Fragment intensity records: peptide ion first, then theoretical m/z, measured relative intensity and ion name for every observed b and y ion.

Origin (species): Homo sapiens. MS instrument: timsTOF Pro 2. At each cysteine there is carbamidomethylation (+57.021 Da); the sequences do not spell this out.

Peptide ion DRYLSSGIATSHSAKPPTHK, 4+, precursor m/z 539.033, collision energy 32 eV
- 272.135 -> 58 b2
- 274.645 -> 65 b4²⁺
- 284.172 -> 44 y2
- 385.219 -> 74 y3
- 390.188 -> 60 b7²⁺
- 435.199 -> 65 b3
- 482.272 -> 64 y4
- 501.778 -> 81 y9²⁺
- 545.294 -> 45 y10²⁺
- 548.283 -> 81 b4
- 579.325 -> 41 y5
- 595.817 -> 72 y11²⁺
- 631.336 -> 71 y12²⁺
- 635.315 -> 65 b5
- 707.420 -> 12 y6
- 716.389 -> 70 y14²⁺
- 722.347 -> 27 b6
- 778.457 -> 37 y7
- 779.368 -> 63 b7
- 865.489 -> 100 y8
- 892.452 -> 17 b8
- 935.476 -> 27 b18²⁺
- 963.489 -> 40 b9
- 1064.537 -> 21 b10

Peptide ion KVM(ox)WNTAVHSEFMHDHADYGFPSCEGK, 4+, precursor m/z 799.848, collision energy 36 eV
- 412.684 -> 61 y7²⁺
- 542.274 -> 54 b9²⁺
- 580.240 -> 7 y5
- 585.790 -> 77 b10²⁺
- 677.292 -> 100 y6
- 684.288 -> 77 y12²⁺
- 776.376 -> 36 b6
- 847.413 -> 70 b7
- 881.382 -> 49 y8
- 946.482 -> 43 b8
- 1044.446 -> 54 y9
- 1057.423 -> 43 y18²⁺
- 1125.952 -> 69 y19²⁺
- 1159.472 -> 97 y10
- 1230.510 -> 29 y11
- 1261.529 -> 49 y22²⁺

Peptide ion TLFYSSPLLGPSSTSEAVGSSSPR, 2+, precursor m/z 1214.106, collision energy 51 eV
- 446.236 -> 89 y4
- 533.268 -> 63 y5
- 590.289 -> 81 y6
- 612.303 -> 79 b5
- 699.335 -> 67 b6
- 760.395 -> 86 y8
- 796.388 -> 11 b7
- 909.472 -> 100 b8
- 976.469 -> 58 y10
- 1022.556 -> 89 b9
- 1079.577 -> 33 b10
- 1164.549 -> 51 y12
- 1348.634 -> 68 y14
- 1405.655 -> 60 y15

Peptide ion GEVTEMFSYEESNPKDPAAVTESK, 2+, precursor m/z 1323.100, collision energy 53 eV
- 464.235 -> 63 y4
- 563.304 -> 54 y5
- 634.341 -> 32 y6
- 647.271 -> 40 b6
- 794.339 -> 26 b7
- 802.430 -> 100 y8
- 1142.605 -> 18 y11
- 1256.648 -> 66 y12
- 1343.680 -> 35 y13

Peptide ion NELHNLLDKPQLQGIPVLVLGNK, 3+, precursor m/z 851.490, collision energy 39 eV
- 244.093 -> 42 b2
- 318.177 -> 47 y3
- 357.177 -> 68 b3
- 431.261 -> 34 y4
- 475.241 -> 59 b8²⁺
- 494.236 -> 11 b4
- 530.330 -> 28 y5
- 587.814 -> 46 b10²⁺
- 608.279 -> 49 b5
- 625.895 -> 74 y12²⁺
- 643.414 -> 15 y6
- 708.386 -> 39 b12²⁺
- 721.363 -> 41 b6
- 738.451 -> 100 y14²⁺
- 742.482 -> 12 y7
- 772.415 -> 33 b13²⁺
- 800.926 -> 34 b14²⁺
- 802.498 -> 47 y15²⁺
- 834.447 -> 53 b7
- 839.535 -> 67 y8
- 857.468 -> 81 b15²⁺
- 905.994 -> 5 b16²⁺
- 916.554 -> 49 y17²⁺
- 949.474 -> 20 b8
- 973.096 -> 58 y18²⁺
- 1009.640 -> 43 y10
- 1012.070 -> 33 b18²⁺
- 1030.117 -> 62 y19²⁺
- 1077.569 -> 39 b9
- 1118.147 -> 34 b20²⁺
- 1137.699 -> 34 y11
- 1155.189 -> 33 y21²⁺

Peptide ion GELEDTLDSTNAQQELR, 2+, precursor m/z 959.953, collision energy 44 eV
- 288.203 -> 35 y2
- 300.155 -> 42 b3
- 417.246 -> 48 y3
- 429.198 -> 69 b4
- 544.225 -> 38 b5
- 545.304 -> 51 y4
- 645.273 -> 100 b6
- 673.363 -> 57 y5
- 744.400 -> 41 y6
- 758.357 -> 79 b7
- 858.443 -> 31 y7
- 873.384 -> 64 b8
- 959.490 -> 25 y8
- 960.416 -> 34 b9
- 1046.522 -> 31 y9
- 1061.463 -> 25 b10
- 1161.549 -> 39 y10
- 1175.506 -> 36 b11
- 1274.634 -> 10 y11
- 1375.681 -> 25 y12
- 1490.708 -> 35 y13